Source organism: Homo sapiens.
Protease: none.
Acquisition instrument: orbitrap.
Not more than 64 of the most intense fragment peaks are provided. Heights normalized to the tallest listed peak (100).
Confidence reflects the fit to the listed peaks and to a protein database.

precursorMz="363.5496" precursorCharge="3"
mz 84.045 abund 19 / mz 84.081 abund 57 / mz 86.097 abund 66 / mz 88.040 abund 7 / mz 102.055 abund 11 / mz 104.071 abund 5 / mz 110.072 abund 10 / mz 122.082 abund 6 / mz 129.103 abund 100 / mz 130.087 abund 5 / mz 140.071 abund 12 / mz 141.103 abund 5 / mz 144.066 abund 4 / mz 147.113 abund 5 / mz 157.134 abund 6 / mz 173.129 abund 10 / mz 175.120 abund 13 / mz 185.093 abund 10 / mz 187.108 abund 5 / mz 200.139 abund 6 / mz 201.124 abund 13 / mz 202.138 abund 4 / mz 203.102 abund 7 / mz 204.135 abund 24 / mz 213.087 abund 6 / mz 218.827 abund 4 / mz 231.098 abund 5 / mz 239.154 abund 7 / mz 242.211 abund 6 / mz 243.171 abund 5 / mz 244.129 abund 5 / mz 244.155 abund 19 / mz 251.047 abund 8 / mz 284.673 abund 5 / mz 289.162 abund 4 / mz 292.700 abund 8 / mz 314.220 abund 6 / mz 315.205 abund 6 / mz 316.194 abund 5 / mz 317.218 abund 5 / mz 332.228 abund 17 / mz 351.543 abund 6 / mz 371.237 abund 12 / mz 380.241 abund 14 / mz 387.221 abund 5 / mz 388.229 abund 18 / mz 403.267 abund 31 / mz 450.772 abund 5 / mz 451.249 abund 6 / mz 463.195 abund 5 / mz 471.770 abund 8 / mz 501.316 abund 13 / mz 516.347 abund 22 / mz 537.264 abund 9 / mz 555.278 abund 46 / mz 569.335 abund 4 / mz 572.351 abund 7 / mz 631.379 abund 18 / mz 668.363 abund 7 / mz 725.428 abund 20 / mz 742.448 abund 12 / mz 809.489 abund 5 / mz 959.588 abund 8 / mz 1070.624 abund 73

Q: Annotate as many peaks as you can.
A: 147.113 = y1 +K | 204.135 = y2 +G | 332.228 = y3 +K | 403.267 = y4 +A | 202.138 = y4(2+) | 516.347 = y5 +L | 631.379 = y6 +D | 316.194 = y6(2+) | 380.241 = y7(2+) +K | 959.588 = y9 +TV | 231.098 = b2 +ET | 471.770 = b9(2+) | 129.103 = y1-H2O | 130.087 = y1-NH3 | 187.108 = y2-NH3 | 314.220 = y3-H2O | 315.205 = y3-NH3 | 742.448 = y7-NH3 | 371.237 = y7-H2O(2+) | 213.087 = b2-H2O | 555.278 = b5-H2O | 668.363 = b6-H2O | 102.055 = a1 | 203.102 = a2 | 84.045 = imm(E-H2O) | 84.081 = imm(K-NH3) | 86.097 = imm(L/I) | 88.040 = imm(D)

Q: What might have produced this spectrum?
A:
#1 ETVKDLAKGK	0.99

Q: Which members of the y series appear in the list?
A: y1, y2, y3, y4, y5, y6, y7 and y9.

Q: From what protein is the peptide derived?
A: F-BAR and double SH3 domains protein 2 (FCHSD2, O94868), residues 143 to 152.

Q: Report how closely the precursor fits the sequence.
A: Calculated m/z: 363.5485; error: +3.0 ppm.